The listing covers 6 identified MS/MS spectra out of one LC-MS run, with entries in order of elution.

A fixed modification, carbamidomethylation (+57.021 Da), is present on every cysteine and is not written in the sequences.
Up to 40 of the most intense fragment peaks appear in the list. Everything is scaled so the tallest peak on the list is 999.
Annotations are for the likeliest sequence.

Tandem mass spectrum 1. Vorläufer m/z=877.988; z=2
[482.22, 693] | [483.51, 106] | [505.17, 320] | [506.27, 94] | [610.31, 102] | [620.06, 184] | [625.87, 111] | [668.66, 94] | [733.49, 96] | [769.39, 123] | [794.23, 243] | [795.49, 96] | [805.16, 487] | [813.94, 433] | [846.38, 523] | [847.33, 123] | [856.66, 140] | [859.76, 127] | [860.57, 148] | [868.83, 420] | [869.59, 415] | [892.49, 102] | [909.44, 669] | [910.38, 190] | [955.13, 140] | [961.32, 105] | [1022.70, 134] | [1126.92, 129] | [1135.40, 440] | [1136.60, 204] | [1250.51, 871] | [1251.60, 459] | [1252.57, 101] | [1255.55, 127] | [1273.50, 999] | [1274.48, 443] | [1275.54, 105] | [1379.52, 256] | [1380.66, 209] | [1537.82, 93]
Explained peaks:
482.22	b4
505.17	y5
506.27	y5 13C
610.31	b5
620.06	y6
625.87	b11++
769.39	b14++
794.23	b7
846.38	y8
847.33	y8 13C
868.83	p-H2O++
909.44	b8
910.38	b8 13C
961.32	y9
1135.40	b10
1136.60	b10 13C
1250.51	b11
1251.60	b11 13C
1255.55	y12-H2O
1273.50	y12
1274.48	y12 13C
1379.52	b12
1380.66	b12 13C
1537.82	b14
Peptide call: RLPDKAIDLIDESAAK, probability 0.99
Molecular formula: C76H131N21O26 | Share of listed intensity explained: 74% | Protein: ATP-dependent Clp protease ATP-binding subunit ClpC (C8U37_12244, A0A2T5IC84) | Neutral mass: 1753.961 Da

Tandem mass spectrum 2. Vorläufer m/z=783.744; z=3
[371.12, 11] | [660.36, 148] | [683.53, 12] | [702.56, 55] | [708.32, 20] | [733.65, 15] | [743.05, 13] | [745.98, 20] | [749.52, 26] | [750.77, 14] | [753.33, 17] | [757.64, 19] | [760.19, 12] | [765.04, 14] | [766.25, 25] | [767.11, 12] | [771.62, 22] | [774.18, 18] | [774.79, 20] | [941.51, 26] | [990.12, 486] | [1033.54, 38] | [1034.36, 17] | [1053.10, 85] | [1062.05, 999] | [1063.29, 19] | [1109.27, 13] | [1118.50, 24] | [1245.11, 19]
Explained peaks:
660.36	y18+++
990.12	y18++
1033.54	y19++
1053.10	y20-H2O++
1062.05	y20++
1118.50	y21++
Peptide call: LIGSPPGYVGYDEGGQLTEKIR, probability 0.90
Molecular formula: C105H165N27O34 | Share of listed intensity explained: 80% | Protein: ATP-dependent Clp protease ATP-binding subunit ClpC (C8U37_12244, A0A2T5IC84) | Neutral mass: 2348.210 Da

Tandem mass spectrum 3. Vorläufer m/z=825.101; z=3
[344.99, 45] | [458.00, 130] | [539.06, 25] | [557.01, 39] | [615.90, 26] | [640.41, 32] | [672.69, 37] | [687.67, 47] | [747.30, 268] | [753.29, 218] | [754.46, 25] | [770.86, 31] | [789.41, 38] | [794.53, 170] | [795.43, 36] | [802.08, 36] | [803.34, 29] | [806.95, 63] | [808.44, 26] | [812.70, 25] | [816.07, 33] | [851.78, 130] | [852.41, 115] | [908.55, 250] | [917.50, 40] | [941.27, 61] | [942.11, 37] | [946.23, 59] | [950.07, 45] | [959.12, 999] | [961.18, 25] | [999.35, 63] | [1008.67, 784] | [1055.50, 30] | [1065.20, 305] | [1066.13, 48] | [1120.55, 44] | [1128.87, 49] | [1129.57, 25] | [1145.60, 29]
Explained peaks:
344.99	b3
458.00	b4
539.06	b5-H2O
747.30	y21-H2O+++ or y21-NH3+++
753.29	b7-H2O or y21+++
794.53	y15++
851.78	y16++
908.55	y17++
917.50	y8
959.12	y18++
1008.67	y19++
1065.20	y20++
1145.60	y10
Peptide call: SEQIVTIDGADAKDLDDAISLKR, probability 0.99
Molecular formula: C104H177N29O40 | Share of listed intensity explained: 75% | Protein: Ribonuclease R (rnr, A0A2T5IN73) | Neutral mass: 2472.281 Da

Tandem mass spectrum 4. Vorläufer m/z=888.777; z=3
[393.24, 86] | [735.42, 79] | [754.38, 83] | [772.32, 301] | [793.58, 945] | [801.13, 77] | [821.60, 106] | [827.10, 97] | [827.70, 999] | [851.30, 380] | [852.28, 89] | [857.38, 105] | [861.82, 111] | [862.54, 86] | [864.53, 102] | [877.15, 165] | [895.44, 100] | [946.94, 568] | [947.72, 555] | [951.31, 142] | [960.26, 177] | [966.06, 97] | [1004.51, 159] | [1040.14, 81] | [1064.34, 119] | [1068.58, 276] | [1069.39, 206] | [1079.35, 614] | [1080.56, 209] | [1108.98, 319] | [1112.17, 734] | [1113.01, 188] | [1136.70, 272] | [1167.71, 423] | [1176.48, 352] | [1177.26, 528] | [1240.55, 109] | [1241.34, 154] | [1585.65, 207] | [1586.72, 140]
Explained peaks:
393.24	y3
735.42	y6
772.32	b8
793.58	y14++
827.70	y23+++
851.30	y24+++
857.38	b17++
861.82	y15++
946.94	y17++
951.31	y8
1004.51	y18++
1040.14	y19++
1064.34	y9
1068.58	y20++
1079.35	b11 or b21++
1112.17	y21++
1136.70	b22++
1176.48	b12 or y22++
1240.55	y23++
1585.65	y14
1586.72	y14 13C
Peptide call: IAKESGADGIHPGYGFLSENIDFAR, probability 0.99
Molecular formula: C119H178N32O38 | Share of listed intensity explained: 64% | Protein: Pyruvate carboxylase (C8U37_10548, A0A2T5IMW3) | Neutral mass: 2663.309 Da

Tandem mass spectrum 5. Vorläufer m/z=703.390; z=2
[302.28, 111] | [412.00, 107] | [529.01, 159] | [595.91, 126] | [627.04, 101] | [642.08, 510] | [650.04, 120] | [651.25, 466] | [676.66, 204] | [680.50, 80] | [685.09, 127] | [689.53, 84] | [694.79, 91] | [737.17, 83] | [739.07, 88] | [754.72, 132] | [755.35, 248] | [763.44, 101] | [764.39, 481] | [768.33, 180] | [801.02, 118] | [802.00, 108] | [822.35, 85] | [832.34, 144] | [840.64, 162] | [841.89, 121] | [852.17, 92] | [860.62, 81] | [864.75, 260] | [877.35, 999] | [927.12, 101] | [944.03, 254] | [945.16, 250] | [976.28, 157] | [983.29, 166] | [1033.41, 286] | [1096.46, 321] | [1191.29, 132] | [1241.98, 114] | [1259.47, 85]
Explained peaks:
412.00	b5-H2O
529.01	b6
642.08	b7
651.25	y5
737.17	b8-H2O
755.35	b8
764.39	y6
852.17	b9-NH3
877.35	y7
976.28	y8
983.29	b10
1033.41	y9
1096.46	b11
1191.29	y11
1259.47	b12
Peptide call: DVSAGVILNNLYK, probability 0.99
Molecular formula: C63H104N16O20 | Share of listed intensity explained: 56% | Protein: DNA gyrase subunit A (gyrA, A0A2T5IIJ2) | Neutral mass: 1404.765 Da

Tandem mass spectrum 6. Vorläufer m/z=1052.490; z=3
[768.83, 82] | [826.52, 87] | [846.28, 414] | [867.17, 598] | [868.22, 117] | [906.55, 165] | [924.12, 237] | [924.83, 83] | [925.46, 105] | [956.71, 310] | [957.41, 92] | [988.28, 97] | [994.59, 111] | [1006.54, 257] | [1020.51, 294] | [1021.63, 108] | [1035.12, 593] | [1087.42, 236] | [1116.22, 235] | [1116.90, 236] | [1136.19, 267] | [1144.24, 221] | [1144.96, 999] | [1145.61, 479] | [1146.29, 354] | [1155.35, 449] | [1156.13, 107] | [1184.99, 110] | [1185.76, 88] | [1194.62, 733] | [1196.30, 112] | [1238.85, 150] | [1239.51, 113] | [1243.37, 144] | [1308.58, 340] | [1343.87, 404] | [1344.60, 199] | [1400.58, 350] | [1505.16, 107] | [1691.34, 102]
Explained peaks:
768.83	y16++
826.52	y17++
846.28	y10
867.17	b9
868.22	b9 13C
906.55	y18++
924.12	b10
956.71	y19++
1006.54	y20++
1035.12	y21++
1087.42	b11
1116.90	y22++
1144.24	b12
1144.96	y23++
1146.29	b22-H2O++
1155.35	b22++
1194.62	y24++
1238.85	b24-NH3++ or b24-H2O++
1243.37	b13
1308.58	y26++
1343.87	y27++
1344.60	b14
1400.58	y28++
1505.16	b31++ or y30-H2O++
Peptide call: GANILAEVVGYGVTCDAYHM(ox)TAPSADGSGAGK, probability 0.90
Molecular formula: C133H207N37O48S2 | Share of listed intensity explained: 76% | Protein: 3-oxoacyl-[acyl-carrier-protein] synthase 2 (C8U37_10974, A0A2T5IKG9) | Neutral mass: 3154.448 Da

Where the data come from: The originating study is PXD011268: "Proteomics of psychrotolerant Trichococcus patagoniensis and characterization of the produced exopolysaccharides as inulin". Species sampled: Trichococcus patagoniensis. The sample: strain: DSM 18806T; material: cells; treatment: growth at 30 °C; extract: French press lysate, in-gel tryptic digest; fraction: gel slice a. The protease used was trypsin. Fragmentation: CID; instrument: LTQ Orbitrap. The fragment scans are low resolution (about ±0.5 m/z).